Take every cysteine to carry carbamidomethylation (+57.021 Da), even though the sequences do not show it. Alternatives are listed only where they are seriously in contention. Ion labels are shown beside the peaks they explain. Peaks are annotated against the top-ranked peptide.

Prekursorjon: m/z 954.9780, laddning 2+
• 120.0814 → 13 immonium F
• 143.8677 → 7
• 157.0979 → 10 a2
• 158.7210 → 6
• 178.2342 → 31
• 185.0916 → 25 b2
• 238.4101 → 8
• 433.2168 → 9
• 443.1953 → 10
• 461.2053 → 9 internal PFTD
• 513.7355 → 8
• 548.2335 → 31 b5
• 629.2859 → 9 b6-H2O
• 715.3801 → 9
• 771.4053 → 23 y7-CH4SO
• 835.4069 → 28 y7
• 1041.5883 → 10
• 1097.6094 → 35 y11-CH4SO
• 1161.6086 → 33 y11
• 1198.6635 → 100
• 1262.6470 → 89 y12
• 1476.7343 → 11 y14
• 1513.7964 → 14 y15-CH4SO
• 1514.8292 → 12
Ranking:
* SPFTDVTGGLVSQQM[Oxidation]LGR (confidence 0.90)
PTMs: oxidation on M15 | Elemental formula: C81H133N23O28S | Calculated mass: 1907.9411 Da | Precursor error: +0.2 ppm | Bonds covered: 6 of 17 | Neutral mass: 1907.941 Da

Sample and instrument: Species in the dataset: Spodoptera frugiperda and Trichoplusia ni. Conditions of this sample: strain: High Five; material: cells; extract: tryptic peptides, high pH reversed-phase prefractionated; method: MaxQuant Andromeda peak list, HCD FTMS. Proteins were cut into peptides with trypsin. These are deconvoluted peaks, so an ion of higher charge, the precursor included, can appear at its 1+ m/z.